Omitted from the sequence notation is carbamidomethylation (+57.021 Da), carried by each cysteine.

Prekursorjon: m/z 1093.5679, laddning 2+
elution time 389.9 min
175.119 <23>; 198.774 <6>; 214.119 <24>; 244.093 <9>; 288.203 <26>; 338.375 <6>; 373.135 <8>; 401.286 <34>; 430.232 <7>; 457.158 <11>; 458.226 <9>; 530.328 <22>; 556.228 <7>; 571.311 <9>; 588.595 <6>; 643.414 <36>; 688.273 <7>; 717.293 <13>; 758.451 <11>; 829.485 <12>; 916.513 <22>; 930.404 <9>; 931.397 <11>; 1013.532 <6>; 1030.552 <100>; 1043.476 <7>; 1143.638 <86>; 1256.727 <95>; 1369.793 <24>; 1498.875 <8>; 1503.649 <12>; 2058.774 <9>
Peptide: VNEETDEILINSADIEILR (0.99)
PTMs: none | Precursor mass error: +4.5 ppm | Share of listed intensity explained: 84% | Bonds covered: 14 of 18 | Neutral mass: 2185.121 Da | Order not fixed by the main ion series: V1-N2, E3-D6
Annotated peaks:
  1030.55 y9
  1256.73 y11
  1143.64 y10
  643.41 y5
  401.29 y3
  288.20 y2
  1369.79 y12
  214.12 b2
  175.12 y1
  916.51 y8
  530.33 y4
  829.49 y7
  758.45 y6
  930.40 b8
  244.09 int. NE
  373.14 int. NEE
  556.23 b5-NH3
  1043.48 b9
  688.27 b6
  1013.53 y9-NH3

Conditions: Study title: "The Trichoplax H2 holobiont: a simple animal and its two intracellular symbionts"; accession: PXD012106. The sample was taken from Trichoplax sp. H2. Sample details: material: whole animals. Proteins were digested with trypsin. Instrument used: Q Exactive. Fragmentation used: HCD.